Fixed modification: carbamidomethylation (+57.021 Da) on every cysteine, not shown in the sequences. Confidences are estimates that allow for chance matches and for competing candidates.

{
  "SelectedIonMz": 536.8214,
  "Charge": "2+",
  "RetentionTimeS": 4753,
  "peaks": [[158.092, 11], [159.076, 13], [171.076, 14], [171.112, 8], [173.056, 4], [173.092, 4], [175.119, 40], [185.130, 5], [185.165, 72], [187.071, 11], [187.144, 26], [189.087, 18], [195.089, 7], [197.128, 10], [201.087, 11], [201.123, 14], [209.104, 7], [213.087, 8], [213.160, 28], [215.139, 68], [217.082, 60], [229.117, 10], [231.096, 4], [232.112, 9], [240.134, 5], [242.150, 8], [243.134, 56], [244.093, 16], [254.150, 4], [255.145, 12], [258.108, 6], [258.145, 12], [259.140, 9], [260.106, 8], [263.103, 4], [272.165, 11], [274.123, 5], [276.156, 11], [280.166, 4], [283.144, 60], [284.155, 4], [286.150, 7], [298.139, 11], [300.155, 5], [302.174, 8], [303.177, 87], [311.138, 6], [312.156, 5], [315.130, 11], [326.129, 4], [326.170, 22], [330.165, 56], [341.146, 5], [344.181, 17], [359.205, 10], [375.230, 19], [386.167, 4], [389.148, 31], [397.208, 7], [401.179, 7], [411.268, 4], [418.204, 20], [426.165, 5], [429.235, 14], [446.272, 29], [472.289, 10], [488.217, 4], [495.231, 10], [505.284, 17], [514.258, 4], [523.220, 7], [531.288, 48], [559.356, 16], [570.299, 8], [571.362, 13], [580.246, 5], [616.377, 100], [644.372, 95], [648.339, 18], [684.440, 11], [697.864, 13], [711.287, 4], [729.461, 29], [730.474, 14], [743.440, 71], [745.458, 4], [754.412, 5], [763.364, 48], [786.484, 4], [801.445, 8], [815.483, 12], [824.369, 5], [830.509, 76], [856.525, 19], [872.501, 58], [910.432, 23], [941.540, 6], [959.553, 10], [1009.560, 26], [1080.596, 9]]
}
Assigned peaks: [(175.119, "y1 +R"), (446.272, "y4 +AVT"), (559.356, "y5 +L"), (616.377, "y6 +G"), (729.461, "y7 +L"), (830.509, "y8 +T"), (959.553, "y9 +E"), (243.134, "b2 +LE"), (344.181, "b3 +T"), (158.092, "y1-NH3"), (259.140, "y2-NH3"), (941.540, "y9-H2O"), (326.170, "b3-H2O"), (215.139, "a2"), (242.150, "internal GLA")]
Match: LETLGLAVTR (99%)
Monoisotopic mass: 1071.6288 Da; Error: -0.5 ppm; Share of listed intensity explained: 26%; Cleavages seen: 7 of 9; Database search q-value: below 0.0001; Protein match: Chromosome partition protein Smc (smc, Q5LNH7); Residues: 709-718; Residues whose order the peaks leave open: A7-T9
Another precursor seems to contribute: TDIVILDGAR [z=2] - b2 217.082, y3 303.177, b3 330.165, y4 418.204, b4 429.235, y5 531.288, y6 644.372, y7 743.440, y8 856.525

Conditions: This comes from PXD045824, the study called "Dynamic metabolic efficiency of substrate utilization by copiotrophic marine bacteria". The study covers Alteromonas macleodii and Ruegeria pomeroyi DSS-3. Recorded for this sample: strain: DSS-3; material: cells; medium: glucose + acetate. Digest: trypsin. The instrument used was Orbitrap Fusion.